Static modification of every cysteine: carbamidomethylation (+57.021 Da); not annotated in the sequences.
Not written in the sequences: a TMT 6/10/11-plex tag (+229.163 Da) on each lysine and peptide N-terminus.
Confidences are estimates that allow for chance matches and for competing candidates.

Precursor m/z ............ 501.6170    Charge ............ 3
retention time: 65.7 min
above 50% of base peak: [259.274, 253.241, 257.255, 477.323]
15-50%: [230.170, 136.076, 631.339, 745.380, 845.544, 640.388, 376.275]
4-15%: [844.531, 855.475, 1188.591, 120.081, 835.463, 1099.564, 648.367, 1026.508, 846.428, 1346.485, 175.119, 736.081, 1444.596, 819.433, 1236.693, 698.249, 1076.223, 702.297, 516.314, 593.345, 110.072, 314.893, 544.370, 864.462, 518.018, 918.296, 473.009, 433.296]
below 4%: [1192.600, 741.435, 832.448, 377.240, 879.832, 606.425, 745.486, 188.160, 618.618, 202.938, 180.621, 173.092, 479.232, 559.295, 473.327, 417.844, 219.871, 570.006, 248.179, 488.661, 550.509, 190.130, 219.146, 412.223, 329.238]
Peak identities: 376.275 is y1 +K; 477.323 is y2 +T; 640.388 is y3 +Y; 741.435 is y4 +T; 855.475 is y5 +N; 559.295 is y7^2 +FD; 648.367 is b3 +RFD; 1026.508 is b6 +NTY; 1099.564 is y7-H2O; 516.314 is b2-NH3; 631.339 is b3-NH3; 745.380 is b4-NH3; 846.428 is b5-NH3; 120.081 is imm(F); 136.076 is imm(Y); 230.170 is tag ion
ID: RFDNTYTK
Match probability: 0.99
Next best: none
Elemental formula: C62[13C]8H109N15[15N]2O19
Error: -0.2 ppm
Matched intensity: 36%
Backbone bonds with an ion: 6 of 7
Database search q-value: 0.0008
Source protein: Uncharacterized protein (MGAL_10B030467, A0A8B6CKW7)
Precursor neutral mass: 1501.829 Da
Order not shown by the fragments: F2-D3

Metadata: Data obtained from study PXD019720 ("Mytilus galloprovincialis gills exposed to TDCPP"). The biological material was derived from Mytilus galloprovincialis. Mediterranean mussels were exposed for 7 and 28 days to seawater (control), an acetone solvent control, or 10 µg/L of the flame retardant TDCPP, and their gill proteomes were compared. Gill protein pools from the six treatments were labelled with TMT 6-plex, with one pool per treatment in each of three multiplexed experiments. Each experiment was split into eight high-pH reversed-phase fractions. Conditions of this sample: run type: fraction series; material: gills; mixed conditions: control, solvent control (acetone) and TDCPP 10 µg/L at 7 and 28 days; extract: high pH reversed-phase peptide fraction; fraction: fraction 6. Enzymatic digestion was performed using trypsin. The peptides were measured on LTQ Orbitrap Elite.